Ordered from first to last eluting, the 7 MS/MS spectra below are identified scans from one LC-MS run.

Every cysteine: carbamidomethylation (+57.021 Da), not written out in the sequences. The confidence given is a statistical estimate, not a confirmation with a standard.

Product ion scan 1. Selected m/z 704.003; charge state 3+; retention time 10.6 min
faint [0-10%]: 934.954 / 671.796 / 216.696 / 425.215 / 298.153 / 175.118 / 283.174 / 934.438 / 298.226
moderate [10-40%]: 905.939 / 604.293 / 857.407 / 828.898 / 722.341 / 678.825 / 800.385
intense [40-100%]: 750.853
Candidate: GGAGGPGGVGSGGGAGANRGGGGAGANR, highly likely, 90%
Calculated monoisotopic mass: 2108.9808 Da | Matched intensity: 75% | Bonds covered: 9 of 27 | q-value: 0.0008
Fragment matches:
175.118 → y_1
678.825 → y_17++
722.341 → y_18++
750.853 → y_19++
800.385 → y_20++
828.898 → y_21++
857.407 → y_22++
905.939 → y_23++
934.438 → y_24++

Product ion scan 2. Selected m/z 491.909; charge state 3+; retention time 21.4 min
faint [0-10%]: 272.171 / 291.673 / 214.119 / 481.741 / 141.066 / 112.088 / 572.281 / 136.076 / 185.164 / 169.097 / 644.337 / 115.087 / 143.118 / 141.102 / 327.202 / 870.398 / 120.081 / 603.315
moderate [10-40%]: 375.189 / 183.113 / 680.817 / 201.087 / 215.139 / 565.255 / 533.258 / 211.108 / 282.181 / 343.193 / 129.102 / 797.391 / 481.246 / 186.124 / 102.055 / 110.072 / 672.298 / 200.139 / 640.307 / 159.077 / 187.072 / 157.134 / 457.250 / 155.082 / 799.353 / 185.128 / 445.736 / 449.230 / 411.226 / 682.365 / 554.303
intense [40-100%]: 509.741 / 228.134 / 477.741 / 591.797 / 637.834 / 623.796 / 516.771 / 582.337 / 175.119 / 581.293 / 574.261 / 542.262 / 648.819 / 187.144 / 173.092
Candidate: LNVEGPDEAAM[Oxidation]RR, almost certain, 99%
Calculated monoisotopic mass: 1472.7042 Da | Matched intensity: 49% | Bonds covered: 6 of 12 | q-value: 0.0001
Fragment matches:
102.055 → immonium E
112.088 → immonium R-NH3
175.119 → y_1
200.139 → a_2
211.108 → b_2-NH3
228.134 → b_2
327.202 → b_3
343.193 → y_6-CH4SO++
375.189 → y_6++
477.741 → y_9-CH4SO++
509.741 → y_9++
542.262 → y_10-CH4SO++
565.255 → y_10-H2O++
574.261 → y_10++
591.797 → y_11-CH4SO++
623.796 → y_11++
648.819 → y_12-CH4SO++
672.298 → y_12-NH3++
680.817 → y_12++

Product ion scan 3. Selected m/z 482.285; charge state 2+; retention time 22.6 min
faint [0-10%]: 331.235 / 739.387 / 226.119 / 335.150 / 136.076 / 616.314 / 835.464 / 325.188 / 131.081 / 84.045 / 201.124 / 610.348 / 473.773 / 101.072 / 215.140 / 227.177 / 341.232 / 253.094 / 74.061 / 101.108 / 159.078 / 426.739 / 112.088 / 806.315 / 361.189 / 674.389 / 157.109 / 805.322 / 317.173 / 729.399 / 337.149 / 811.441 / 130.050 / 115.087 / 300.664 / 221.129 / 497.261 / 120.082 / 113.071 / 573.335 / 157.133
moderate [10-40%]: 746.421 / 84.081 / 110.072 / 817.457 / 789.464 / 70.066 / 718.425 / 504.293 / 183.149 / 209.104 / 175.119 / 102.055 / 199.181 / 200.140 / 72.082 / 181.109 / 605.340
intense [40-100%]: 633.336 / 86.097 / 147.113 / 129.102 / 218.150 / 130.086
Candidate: RLAYEIAK, almost certain, 99%
Calculated monoisotopic mass: 962.5549 Da | Matched intensity: 72% | Bonds covered: 5 of 7 | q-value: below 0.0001
Fragment matches:
84.045 → immonium E-H2O
84.081 → immonium K-NH3
86.097 → immonium L/I
101.108 → immonium K
102.055 → immonium E
112.088 → immonium R-NH3
129.102 → y_1-H2O
130.086 → y_1-NH3
136.076 → immonium Y
147.113 → y_1
200.140 → y_2-H2O
201.124 → y_2-NH3
218.150 → y_2
317.173 → b_5++
331.235 → y_3
341.232 → b_3
473.773 → precursor-NH3++
504.293 → b_4
605.340 → a_5
616.314 → b_5-NH3
633.336 → b_5
718.425 → a_6
729.399 → b_6-NH3
746.421 → b_6
789.464 → a_7
817.457 → b_7

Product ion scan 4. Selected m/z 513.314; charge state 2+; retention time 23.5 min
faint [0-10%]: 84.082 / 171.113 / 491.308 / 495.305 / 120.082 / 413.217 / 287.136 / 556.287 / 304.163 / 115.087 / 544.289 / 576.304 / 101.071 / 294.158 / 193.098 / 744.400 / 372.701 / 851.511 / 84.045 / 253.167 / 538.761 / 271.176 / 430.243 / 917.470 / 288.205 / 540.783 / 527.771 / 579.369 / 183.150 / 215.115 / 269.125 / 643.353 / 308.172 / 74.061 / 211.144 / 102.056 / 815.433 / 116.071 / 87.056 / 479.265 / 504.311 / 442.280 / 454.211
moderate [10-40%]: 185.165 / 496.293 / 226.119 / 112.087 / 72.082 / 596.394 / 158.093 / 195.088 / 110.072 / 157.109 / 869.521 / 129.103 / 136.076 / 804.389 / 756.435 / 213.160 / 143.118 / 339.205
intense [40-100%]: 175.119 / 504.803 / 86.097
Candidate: RLLVNPTGR, almost certain, 99%
Calculated monoisotopic mass: 1024.6142 Da | Matched intensity: 58% | Bonds covered: 6 of 8 | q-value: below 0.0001
Fragment matches:
72.082 → immonium V
74.061 → immonium T
86.097 → immonium L/I
87.056 → immonium N
112.087 → immonium R-NH3
157.109 → y_1-H2O
158.093 → y_1-NH3
175.119 → y_1
185.165 → internal LV-CO
213.160 → internal LV
215.115 → y_2-NH3
253.167 → b_2-NH3
413.217 → y_4-NH3
430.243 → y_4
504.311 → precursor-H2O++
504.803 → precursor-NH3++
544.289 → y_5
579.369 → b_5-NH3
596.394 → b_5
643.353 → y_6
756.435 → y_7
851.511 → b_8
869.521 → y_8

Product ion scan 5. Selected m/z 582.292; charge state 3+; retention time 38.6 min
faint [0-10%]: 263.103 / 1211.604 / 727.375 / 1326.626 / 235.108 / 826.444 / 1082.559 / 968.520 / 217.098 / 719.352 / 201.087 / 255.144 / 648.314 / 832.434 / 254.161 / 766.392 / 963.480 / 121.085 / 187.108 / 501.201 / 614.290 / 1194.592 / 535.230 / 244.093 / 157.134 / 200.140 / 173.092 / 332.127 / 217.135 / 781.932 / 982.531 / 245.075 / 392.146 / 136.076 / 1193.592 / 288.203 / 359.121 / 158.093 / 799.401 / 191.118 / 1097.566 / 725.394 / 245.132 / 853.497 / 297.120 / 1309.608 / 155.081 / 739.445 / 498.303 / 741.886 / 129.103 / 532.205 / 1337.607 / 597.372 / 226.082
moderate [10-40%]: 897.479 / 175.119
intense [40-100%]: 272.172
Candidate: FDENAAVLIRDGGDPR, highly likely, 90%
Calculated monoisotopic mass: 1743.8540 Da | Matched intensity: 52% | Bonds covered: 5 of 15 | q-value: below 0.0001
Fragment matches:
158.093 → y_1-NH3
175.119 → y_1
226.082 → internal EN-H2O
235.108 → a_2
244.093 → internal EN
245.075 → internal DE
254.161 → y_2-H2O
255.144 → y_2-NH3
263.103 → b_2
272.172 → y_2
359.121 → internal DEN
392.146 → b_3
498.303 → internal LIRD
741.886 → y_14++
799.401 → y_15++
Further peaks fit a co-eluting peptide: AEMLAICAER (2+), giving b_2 201.087, b_3 332.127, y_4 535.230, y_5 648.314, y_6 719.352, y_7 832.434, y_8 963.480

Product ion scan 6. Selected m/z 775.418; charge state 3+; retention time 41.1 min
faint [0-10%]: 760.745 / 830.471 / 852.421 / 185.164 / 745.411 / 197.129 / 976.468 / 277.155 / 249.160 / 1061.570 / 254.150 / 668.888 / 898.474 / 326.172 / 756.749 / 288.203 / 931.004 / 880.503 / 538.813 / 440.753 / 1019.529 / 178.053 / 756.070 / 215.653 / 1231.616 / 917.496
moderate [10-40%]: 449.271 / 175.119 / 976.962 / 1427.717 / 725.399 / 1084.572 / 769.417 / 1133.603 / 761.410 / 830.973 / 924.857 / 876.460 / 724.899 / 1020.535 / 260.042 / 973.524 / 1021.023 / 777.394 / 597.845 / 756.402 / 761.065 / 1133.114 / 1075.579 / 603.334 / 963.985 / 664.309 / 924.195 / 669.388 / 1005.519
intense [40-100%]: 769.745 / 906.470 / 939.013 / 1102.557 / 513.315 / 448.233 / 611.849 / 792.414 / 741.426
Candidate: RKLDLDRPVEPEVLTDCLR, almost certain, 99%
Calculated monoisotopic mass: 2323.2318 Da | Matched intensity: 70% | Bonds covered: 13 of 18 | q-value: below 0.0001
Fragment matches:
175.119 → y_1
197.129 → internal PV
288.203 → y_2
326.172 → internal PVE
440.753 → b_7-NH3++
448.233 → y_3
449.271 → b_7++
513.315 → b_4
538.813 → b_9-NH3++
603.334 → b_10-NH3++
611.849 → b_10++
664.309 → y_5
724.899 → b_12++
741.426 → b_6
769.417 → precursor-H2O+++
769.745 → precursor-NH3+++
777.394 → y_6
792.414 → y_13++
830.973 → b_14++
876.460 → y_7
880.503 → b_7-NH3
906.470 → y_15++
939.013 → b_16++
963.985 → y_16++
1020.535 → y_17++
1084.572 → y_18++
1102.557 → y_9
1427.717 → y_12

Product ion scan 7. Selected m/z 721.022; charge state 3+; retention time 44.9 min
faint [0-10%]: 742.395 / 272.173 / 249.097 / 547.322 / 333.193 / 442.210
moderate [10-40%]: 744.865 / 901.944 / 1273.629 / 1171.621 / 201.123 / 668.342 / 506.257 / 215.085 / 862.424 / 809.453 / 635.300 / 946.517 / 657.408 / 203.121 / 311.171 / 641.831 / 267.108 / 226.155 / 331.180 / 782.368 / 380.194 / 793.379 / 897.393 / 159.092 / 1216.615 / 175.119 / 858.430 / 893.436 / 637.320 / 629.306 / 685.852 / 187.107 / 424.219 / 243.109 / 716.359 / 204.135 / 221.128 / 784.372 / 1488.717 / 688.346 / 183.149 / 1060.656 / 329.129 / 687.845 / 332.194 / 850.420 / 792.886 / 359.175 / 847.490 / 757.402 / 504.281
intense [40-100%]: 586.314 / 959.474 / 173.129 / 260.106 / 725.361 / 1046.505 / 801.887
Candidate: AGMVSLNGGTGGLSPHGPFGGYK, almost certain, 99%
Calculated monoisotopic mass: 2160.0422 Da | Matched intensity: 53% | Bonds covered: 15 of 22 | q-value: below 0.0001
Fragment matches:
173.129 → internal SL-CO
187.107 → internal VS
201.123 → internal SL
260.106 → b_3
331.180 → a_4
359.175 → b_4
424.219 → y_4
637.320 → y_13++
668.342 → y_6
687.845 → y_14++
688.346 → y_14++ 13C
716.359 → y_15++
725.361 → y_7
744.865 → y_16++
792.886 → y_17-H2O++
793.379 → y_17-NH3++
801.887 → y_17++
858.430 → y_18++
862.424 → y_8
893.436 → y_19-NH3++
901.944 → y_19++
959.474 → y_9
1046.505 → y_10
1216.615 → y_12
1273.629 → y_13
1488.717 → y_16

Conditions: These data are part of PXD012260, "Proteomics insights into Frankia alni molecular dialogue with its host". The analysed material came from Frankia alni ACN14a. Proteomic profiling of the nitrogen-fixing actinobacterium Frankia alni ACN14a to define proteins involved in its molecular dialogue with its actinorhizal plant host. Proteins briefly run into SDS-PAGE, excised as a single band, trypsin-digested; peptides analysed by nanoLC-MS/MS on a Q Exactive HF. Sample conditions: strain: ACN14a. The proteins were cleaved with trypsin.